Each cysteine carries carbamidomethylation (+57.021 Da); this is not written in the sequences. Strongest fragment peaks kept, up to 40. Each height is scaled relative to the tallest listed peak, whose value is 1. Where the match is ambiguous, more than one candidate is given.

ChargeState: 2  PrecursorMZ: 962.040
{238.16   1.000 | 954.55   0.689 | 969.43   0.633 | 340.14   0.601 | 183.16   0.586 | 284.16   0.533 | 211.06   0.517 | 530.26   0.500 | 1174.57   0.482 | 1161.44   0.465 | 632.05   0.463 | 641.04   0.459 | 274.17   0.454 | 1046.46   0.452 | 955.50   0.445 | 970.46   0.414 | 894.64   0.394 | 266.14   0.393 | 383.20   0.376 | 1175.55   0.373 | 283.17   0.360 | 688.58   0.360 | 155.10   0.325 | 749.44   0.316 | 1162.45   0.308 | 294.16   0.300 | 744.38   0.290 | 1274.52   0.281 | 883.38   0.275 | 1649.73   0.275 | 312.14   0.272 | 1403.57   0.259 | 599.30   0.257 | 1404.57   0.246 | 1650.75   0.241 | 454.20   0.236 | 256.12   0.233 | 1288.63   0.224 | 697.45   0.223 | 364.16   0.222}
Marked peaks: [(155.10, "y_1"), (256.12, "b_2-18"), (266.14, "y_2-18"), (274.17, "b_2"), (284.16, "y_2"), (383.20, "y_3"), (530.26, "y_4"), (641.04, "b_11^2"), (697.45, "b_12^2"), (744.38, "y_6"), (749.44, "b_6"), (954.55, "y_8"), (955.50, "y_8 13C"), (969.43, "b_8"), (970.46, "b_8 13C"), (1174.57, "y_10"), (1175.55, "y_10 13C"), (1649.73, "y_14"), (1650.75, "y_14 13C")]
Assignment: K[Label:13C(6)15N(2)]HSQFIGYPITLFVEK[Label:13C(6)15N(2)]
How sure: 99%
Chemical formula: C80[13C]12H139N17[15N]4O23
Theoretical neutral mass: 1922.0637 Da
Measured neutral mass: 1922.065 Da

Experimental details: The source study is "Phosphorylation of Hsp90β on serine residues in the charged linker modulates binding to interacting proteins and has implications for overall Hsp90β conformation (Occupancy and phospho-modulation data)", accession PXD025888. The sample was obtained from Homo sapiens. Instrument of acquisition: Orbitrap Fusion. The fragment scans are low resolution (about ±0.5 m/z).